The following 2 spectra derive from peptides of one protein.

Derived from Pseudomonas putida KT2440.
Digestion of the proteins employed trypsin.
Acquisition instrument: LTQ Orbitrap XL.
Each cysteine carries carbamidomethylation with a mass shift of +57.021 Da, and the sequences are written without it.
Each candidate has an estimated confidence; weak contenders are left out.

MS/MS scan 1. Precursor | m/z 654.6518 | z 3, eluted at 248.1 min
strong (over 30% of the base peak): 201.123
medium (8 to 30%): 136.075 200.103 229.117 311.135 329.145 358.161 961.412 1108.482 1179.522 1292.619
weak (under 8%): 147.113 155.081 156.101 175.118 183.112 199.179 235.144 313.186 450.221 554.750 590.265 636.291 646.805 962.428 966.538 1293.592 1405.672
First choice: DIEAQLLAFGMHWSSEK (99%)
Ion assignments: y1 (147.11) | internal AQ (200.10) | a2 (201.12) | b2 (229.12) | internal EAQ-18 (311.14) | internal AQL (313.19) | internal EAQ (329.15) | b3 (358.16) | y4 (450.22) | y9(2+) (554.75) | y10(2+) (590.27) | y5 (636.29) | y11(2+) (646.81) | y8 (961.41) | y9 (1108.48) | y10 (1179.52) | y11 (1292.62) | y12 (1405.67)

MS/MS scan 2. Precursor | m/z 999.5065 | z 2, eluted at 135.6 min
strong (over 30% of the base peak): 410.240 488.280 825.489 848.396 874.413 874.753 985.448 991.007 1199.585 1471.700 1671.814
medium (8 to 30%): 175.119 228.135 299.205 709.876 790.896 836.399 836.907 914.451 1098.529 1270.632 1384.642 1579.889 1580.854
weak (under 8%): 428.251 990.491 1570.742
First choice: VAGVTVSNATLHNMDEIAR (99%)
Ion assignments: y1 (175.12) | b3 (228.14) | b5-18 (410.24) | b5 (428.25) | y4 (488.28) | y15(2+) (836.40) | y7 (848.40) | y17(2+) (914.45) | y8 (985.45) | precursor-18(2+) (990.49) | precursor-17(2+) (991.01) | y9 (1098.53) | y10 (1199.59) | y11 (1270.63) | y12 (1384.64) | y13 (1471.70) | y14 (1570.74) | y15 (1671.81)

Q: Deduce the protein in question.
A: DNA ligase (ligA, Q88F25).

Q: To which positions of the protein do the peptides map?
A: VAGVTVSNATLHNMDEIAR (346-364), DIEAQLLAFGMHWSSEK (674-690).

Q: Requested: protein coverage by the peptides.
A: 36 out of 776 residues (5%).